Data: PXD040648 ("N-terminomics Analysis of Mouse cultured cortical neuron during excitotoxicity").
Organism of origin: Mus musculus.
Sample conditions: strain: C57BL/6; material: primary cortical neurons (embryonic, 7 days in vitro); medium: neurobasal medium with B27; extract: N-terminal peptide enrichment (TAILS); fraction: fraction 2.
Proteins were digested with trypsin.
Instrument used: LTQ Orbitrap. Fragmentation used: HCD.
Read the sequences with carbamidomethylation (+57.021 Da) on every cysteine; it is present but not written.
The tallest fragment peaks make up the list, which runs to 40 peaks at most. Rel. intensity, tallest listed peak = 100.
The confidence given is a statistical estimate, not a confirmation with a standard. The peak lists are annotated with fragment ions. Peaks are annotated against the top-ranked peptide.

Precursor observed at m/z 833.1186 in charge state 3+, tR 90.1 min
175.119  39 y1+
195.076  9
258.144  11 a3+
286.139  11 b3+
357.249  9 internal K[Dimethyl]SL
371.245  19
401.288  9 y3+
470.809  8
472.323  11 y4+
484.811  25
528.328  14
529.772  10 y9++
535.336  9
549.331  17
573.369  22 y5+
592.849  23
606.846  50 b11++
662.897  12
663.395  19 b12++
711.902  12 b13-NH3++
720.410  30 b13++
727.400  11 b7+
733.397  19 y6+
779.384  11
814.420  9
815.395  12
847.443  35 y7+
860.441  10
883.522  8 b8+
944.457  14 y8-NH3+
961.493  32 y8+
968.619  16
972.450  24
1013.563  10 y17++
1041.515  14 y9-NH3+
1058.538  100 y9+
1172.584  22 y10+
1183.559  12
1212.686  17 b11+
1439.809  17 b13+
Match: DGIADVK[Dimethyl]K[Dimethyl]SLELNPNNCTALLR
How sure: 0.85
Modified residues: dimethylation on K7 and dimethylation on K8 | Formula: C107H185N31O35S | Calculated monoisotopic mass: 2496.3370 Da | Mass error: -1.2 ppm | Backbone bonds with an ion: 14 of 21 | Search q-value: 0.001 | Organism: Mus musculus | Observed mass: 2496.334 Da